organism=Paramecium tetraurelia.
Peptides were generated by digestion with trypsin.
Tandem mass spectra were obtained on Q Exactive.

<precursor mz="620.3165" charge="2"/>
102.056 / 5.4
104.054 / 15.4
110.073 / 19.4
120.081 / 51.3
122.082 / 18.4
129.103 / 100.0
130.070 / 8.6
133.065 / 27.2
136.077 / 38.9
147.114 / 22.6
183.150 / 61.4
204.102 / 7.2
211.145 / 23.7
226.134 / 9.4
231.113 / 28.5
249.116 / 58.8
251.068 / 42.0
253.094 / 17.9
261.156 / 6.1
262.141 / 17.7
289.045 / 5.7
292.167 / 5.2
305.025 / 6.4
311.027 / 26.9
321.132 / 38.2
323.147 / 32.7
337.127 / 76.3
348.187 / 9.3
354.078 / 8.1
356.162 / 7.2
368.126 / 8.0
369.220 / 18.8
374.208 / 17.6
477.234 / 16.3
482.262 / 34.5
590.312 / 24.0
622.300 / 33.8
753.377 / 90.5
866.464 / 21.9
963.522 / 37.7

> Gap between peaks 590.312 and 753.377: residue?
For a gap of 163.065, the match is tyrosine (Y), with residue mass 163.063.

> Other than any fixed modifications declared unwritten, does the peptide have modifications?
No modification to report.

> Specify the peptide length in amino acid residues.
It has 10 residues.

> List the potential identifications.
EFPIYLESNK
Certainty: 99%
Runners-up: none found

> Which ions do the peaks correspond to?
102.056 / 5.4 a1
104.054 / 15.4 ?
110.073 / 19.4 ?
120.081 / 51.3 immonium F
122.082 / 18.4 ?
129.103 / 100.0 y1-H2O
130.070 / 8.6 ?
133.065 / 27.2 ?
136.077 / 38.9 immonium Y
147.114 / 22.6 y1
183.150 / 61.4 ?
204.102 / 7.2 ?
211.145 / 23.7 ?
226.134 / 9.4 ?
231.113 / 28.5 ?
249.116 / 58.8 ?
251.068 / 42.0 ?
253.094 / 17.9 ?
261.156 / 6.1 y2
262.141 / 17.7 ?
289.045 / 5.7 ?
292.167 / 5.2 ?
305.025 / 6.4 ?
311.027 / 26.9 ?
321.132 / 38.2 ?
323.147 / 32.7 ?
337.127 / 76.3 ?
348.187 / 9.3 y3
354.078 / 8.1 ?
356.162 / 7.2 b3-H2O
368.126 / 8.0 ?
369.220 / 18.8 ?
374.208 / 17.6 PIY internal
477.234 / 16.3 y4
482.262 / 34.5 y8++
590.312 / 24.0 y5
622.300 / 33.8 ?
753.377 / 90.5 y6
866.464 / 21.9 y7
963.522 / 37.7 y8

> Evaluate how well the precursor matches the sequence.
Theoretical m/z = 620.3164, thus error = +0.1 ppm.